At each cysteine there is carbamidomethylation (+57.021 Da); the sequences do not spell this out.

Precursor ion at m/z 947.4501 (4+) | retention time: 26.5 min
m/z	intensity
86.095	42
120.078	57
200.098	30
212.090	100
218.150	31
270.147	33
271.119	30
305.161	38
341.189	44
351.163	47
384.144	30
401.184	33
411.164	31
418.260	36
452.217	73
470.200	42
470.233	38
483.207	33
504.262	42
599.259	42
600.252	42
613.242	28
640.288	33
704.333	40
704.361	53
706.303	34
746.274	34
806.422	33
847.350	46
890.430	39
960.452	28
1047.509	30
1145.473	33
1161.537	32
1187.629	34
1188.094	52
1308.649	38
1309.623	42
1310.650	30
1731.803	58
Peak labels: b5-H2O at 452.217; y7 at 704.361; b4-H2O at 351.163; imm L/I at 86.095; internal-PSGNGG at 470.200; b6-H2O at 599.259; y14++ at 704.333; b5 at 470.233; y4 at 418.260; y12 at 1161.537; y2 at 218.150; y11 at 1047.509
Best match: [-17.0265]-QASVTM[+15.9949]GPSGNGGAAGAFLDAALAQHVFNSANAGNDLSAK (0.60); alternatively another sequence or form (0.40)

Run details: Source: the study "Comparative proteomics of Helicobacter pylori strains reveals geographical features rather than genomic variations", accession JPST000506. Digestion was done with trypsin.